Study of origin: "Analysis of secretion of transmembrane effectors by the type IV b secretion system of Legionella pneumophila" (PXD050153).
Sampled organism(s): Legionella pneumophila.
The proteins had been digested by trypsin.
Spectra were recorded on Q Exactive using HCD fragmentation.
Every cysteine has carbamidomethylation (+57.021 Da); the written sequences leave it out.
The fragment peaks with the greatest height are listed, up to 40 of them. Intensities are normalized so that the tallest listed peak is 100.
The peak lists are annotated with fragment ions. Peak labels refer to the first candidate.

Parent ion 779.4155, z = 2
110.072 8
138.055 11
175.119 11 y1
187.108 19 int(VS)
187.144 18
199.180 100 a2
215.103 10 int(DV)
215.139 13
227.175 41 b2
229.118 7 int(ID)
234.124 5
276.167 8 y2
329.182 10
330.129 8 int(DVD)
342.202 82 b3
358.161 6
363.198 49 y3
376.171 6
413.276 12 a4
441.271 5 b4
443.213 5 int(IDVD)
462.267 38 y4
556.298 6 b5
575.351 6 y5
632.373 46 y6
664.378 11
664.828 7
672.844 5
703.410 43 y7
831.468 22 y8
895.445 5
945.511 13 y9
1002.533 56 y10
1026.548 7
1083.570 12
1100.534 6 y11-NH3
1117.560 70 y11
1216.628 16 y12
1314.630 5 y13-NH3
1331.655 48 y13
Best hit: LIDVDGNQAGIVSTR
Match confidence: 0.99
Mods: none | Molecular formula: C65H112N20O24 | Calculated mass: 1556.8158 Da | Precursor error: +0.4 ppm | Explained intensity: 86% | Backbone bonds with an ion: 13 of 14 | Organism: Legionella pneumophila | Order not fixed by the main ion series: none